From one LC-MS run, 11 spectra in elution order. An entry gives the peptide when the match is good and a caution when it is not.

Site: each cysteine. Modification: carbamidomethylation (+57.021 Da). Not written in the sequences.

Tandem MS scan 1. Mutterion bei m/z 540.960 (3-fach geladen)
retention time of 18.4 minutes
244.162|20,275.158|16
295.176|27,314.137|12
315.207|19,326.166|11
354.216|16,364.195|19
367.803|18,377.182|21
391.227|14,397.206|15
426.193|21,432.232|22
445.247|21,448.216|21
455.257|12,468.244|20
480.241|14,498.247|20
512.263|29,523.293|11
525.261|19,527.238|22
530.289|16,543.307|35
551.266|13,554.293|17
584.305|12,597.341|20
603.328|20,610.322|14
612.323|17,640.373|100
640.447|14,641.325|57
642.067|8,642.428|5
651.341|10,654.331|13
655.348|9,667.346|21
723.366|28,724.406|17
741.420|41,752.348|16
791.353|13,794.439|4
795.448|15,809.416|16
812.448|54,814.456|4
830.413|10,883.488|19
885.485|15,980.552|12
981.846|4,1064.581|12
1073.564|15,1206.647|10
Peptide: SAEKPQPAATPVEAPK
Est. probability: 0.99
Annotated peaks: [(244.162, "y2"), (315.207, "y3"), (543.307, "y5"), (640.373, "y6"), (741.420, "y7"), (812.448, "y8"), (883.488, "y9"), (980.552, "y10"), (603.328, "y12++"), (641.325, "b6"), (809.416, "b8"), (794.439, "y8-H2O"), (354.216, "int. KPQ"), (397.206, "int. PVEA")]

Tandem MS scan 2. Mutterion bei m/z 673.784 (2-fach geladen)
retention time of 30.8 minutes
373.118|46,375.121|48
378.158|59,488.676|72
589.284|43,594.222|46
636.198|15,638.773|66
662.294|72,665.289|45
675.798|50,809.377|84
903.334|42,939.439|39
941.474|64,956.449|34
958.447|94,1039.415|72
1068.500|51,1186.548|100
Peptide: CTEFGYDGNGVK
Est. probability: 0.90
Annotated peaks: [(589.284, "y6"), (809.377, "y8"), (956.449, "y9"), (1186.548, "y11"), (939.439, "y9-NH3"), (373.118, "b3-H2O")]

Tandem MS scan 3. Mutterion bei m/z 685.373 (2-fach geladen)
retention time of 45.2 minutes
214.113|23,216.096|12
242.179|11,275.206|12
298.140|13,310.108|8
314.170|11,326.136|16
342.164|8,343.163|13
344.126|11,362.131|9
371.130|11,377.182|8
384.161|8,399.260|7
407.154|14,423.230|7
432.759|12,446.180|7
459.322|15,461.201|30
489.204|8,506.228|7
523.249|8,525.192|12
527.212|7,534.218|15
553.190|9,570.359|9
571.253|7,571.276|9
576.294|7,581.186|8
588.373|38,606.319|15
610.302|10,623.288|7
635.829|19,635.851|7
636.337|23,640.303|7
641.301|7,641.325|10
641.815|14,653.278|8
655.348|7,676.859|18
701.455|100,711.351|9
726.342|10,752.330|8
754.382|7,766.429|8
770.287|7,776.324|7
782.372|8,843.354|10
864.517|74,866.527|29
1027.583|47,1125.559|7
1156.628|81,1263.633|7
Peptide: VNEYYIEALKK
Est. probability: 0.99
Annotated peaks: [(275.206, "y2"), (459.322, "y4"), (588.373, "y5"), (701.455, "y6"), (864.517, "y7"), (432.759, "y7++"), (1027.583, "y8"), (1156.628, "y9"), (635.829, "y10++"), (343.163, "b3"), (506.228, "b4"), (782.372, "b6"), (570.359, "y5-H2O"), (326.136, "b3-NH3"), (489.204, "b4-NH3"), (754.382, "a6"), (676.859, "prec-NH3++"), (314.170, "int. IEA"), (407.154, "int. NEY")]

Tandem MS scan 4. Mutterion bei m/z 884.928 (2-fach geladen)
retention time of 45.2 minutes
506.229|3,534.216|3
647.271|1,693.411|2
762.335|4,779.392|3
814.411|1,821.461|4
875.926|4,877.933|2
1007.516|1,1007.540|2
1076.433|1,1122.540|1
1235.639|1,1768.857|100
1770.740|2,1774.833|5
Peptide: KYTCIIIDDDEIDR
Est. probability: 0.60
Annotated peaks: [(762.335, "y6"), (1007.516, "b8"), (1122.540, "b9"), (875.926, "prec-H2O++")]

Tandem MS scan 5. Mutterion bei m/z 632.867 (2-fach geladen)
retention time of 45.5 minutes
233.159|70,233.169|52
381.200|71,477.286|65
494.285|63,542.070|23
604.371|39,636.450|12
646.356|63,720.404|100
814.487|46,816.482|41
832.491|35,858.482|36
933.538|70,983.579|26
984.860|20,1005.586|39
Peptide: LFATLDTTVRK
Est. probability: 0.90
Annotated peaks: [(604.371, "y5"), (832.491, "y7"), (933.538, "y8"), (814.487, "y7-H2O"), (494.285, "y9-NH3++"), (233.169, "a2")]

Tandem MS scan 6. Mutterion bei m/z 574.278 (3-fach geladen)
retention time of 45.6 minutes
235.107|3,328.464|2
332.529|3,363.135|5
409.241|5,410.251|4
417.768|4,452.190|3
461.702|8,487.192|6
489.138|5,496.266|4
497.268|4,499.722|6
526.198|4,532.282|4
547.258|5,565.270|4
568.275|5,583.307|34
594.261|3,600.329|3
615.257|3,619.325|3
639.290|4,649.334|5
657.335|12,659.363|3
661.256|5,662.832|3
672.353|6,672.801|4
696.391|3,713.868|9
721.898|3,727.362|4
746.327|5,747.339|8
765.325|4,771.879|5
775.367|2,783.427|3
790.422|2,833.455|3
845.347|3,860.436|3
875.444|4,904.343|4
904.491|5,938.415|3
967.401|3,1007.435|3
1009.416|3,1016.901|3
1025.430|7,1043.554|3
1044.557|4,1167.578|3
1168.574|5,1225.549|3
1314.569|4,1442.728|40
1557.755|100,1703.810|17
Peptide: YDENRPYSISSYVK
Est. probability: 0.99
Annotated peaks: [(409.241, "y3"), (583.307, "y5"), (696.391, "y6"), (783.427, "y7"), (1043.554, "y9"), (600.329, "y10++"), (657.335, "y11++"), (1442.728, "y12"), (1557.755, "y13"), (938.415, "b7"), (1025.430, "b8"), (1225.549, "b10"), (661.256, "b5-NH3"), (1007.435, "b8-H2O"), (568.275, "prec-H2O+++")]

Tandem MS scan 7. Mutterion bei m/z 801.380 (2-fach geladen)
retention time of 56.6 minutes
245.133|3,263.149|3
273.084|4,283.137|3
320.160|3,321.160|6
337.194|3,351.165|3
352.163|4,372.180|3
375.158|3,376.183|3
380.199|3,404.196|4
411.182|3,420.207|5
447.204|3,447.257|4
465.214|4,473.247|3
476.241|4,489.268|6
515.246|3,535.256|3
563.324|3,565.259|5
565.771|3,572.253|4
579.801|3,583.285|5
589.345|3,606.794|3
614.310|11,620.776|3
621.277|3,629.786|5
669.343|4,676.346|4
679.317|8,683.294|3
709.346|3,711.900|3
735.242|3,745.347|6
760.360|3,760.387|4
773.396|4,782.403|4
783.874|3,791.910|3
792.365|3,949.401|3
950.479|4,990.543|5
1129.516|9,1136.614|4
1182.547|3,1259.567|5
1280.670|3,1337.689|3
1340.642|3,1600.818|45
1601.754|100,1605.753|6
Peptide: LMVEGKDFFDGDTK
Est. probability: 0.90
Annotated peaks: [(420.207, "y4"), (1129.516, "y10"), (565.259, "y10++"), (629.786, "y11++"), (679.317, "y12++"), (245.133, "b2"), (473.247, "b4"), (773.396, "b7"), (1182.547, "b10"), (620.776, "y11-H2O++"), (621.277, "y11-NH3++"), (792.365, "prec-H2O++"), (1601.754, "prec")]

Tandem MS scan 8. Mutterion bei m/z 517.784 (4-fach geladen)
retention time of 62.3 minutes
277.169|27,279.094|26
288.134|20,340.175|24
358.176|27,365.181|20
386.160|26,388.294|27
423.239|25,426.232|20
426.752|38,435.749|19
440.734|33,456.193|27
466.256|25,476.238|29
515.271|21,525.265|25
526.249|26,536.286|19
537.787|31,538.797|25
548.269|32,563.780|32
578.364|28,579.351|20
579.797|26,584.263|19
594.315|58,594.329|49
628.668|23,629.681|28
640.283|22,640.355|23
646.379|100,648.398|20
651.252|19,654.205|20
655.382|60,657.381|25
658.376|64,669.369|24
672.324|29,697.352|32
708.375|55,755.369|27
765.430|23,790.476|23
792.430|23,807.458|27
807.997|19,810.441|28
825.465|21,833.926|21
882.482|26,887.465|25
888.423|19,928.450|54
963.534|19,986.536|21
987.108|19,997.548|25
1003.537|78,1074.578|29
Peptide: ALIKDNPELADELEEKIK
Est. probability: 0.90
Annotated peaks: [(388.294, "y3"), (646.379, "y5"), (1003.537, "y8"), (1074.578, "y9"), (537.787, "y9++"), (594.329, "y10++"), (548.269, "y14+++"), (628.668, "y16+++"), (655.382, "b6"), (435.749, "y7-H2O++"), (358.176, "int. KDN"), (526.249, "int. PELAD")]

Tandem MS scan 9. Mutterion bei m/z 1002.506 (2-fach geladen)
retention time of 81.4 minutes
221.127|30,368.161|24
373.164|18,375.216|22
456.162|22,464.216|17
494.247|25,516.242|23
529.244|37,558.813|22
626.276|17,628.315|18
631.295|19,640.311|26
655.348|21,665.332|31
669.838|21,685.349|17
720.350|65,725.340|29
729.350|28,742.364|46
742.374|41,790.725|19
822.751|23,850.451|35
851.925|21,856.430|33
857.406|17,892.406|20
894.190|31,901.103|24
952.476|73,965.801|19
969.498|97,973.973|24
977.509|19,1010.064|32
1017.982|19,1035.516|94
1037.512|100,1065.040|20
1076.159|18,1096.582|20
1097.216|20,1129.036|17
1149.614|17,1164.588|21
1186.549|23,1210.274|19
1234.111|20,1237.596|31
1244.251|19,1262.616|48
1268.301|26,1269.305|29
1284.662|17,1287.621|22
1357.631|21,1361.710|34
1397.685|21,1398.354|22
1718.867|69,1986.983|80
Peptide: VWWGNVNIPFAPEAFEK
Est. probability: 0.90
Annotated peaks: [(720.350, "y6"), (1035.516, "y9"), (1361.710, "y12"), (1718.867, "y15"), (742.364, "b6"), (969.498, "b8"), (1284.662, "b11"), (626.276, "b5-NH3"), (725.340, "b6-NH3"), (952.476, "b8-NH3")]

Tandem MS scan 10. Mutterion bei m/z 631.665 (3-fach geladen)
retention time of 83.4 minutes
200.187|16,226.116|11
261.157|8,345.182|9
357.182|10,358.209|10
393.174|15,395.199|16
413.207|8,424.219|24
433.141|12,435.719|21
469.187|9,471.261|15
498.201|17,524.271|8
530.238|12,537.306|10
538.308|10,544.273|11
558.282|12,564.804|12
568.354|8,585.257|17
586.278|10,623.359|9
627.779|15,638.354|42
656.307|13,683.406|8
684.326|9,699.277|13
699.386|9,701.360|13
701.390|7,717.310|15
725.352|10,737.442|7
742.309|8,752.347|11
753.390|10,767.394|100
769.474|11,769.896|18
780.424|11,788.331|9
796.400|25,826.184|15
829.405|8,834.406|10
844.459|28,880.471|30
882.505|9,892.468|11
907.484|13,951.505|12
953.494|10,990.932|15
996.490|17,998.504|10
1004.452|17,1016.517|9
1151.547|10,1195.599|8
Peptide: ILMPMLNEAIETLYNK
Est. probability: 0.99
Annotated peaks: [(261.157, "y2"), (424.219, "y3"), (537.306, "y4"), (638.354, "y5"), (767.394, "y6"), (880.471, "y7"), (951.505, "y8"), (358.209, "b3"), (699.386, "b6"), (796.400, "b7-NH3"), (996.490, "b9-NH3"), (656.307, "int. PMLNEA")]

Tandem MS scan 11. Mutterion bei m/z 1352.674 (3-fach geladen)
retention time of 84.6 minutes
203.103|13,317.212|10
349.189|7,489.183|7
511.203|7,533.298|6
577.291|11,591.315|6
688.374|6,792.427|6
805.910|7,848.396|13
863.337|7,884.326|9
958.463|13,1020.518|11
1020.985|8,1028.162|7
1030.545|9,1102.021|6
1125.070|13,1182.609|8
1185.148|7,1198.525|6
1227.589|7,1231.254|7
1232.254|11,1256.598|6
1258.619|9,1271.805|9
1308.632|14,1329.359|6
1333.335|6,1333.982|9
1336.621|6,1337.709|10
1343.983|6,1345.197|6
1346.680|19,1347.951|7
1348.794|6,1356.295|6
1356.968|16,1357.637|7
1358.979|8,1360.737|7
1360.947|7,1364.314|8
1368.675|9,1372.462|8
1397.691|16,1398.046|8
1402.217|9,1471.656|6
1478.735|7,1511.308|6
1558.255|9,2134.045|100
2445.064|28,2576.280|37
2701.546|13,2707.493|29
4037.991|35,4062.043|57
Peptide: LDFLTEEEYLNILDTLPQENQYLDDLDPNKFVAK
Est. probability: 0.60
Annotated peaks: [(2134.045, "y18"), (2576.280, "y22"), (1345.197, "y23++"), (1402.217, "y24++"), (848.396, "b7"), (1346.680, "prec-H2O+++"), (489.183, "int. TEEE")]

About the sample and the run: Taxonomy: Flavobacterium johnsoniae. Experimental condition: medium: CYE medium. Digestion was done with trypsin. Note that the instrument was timsTOF Pro.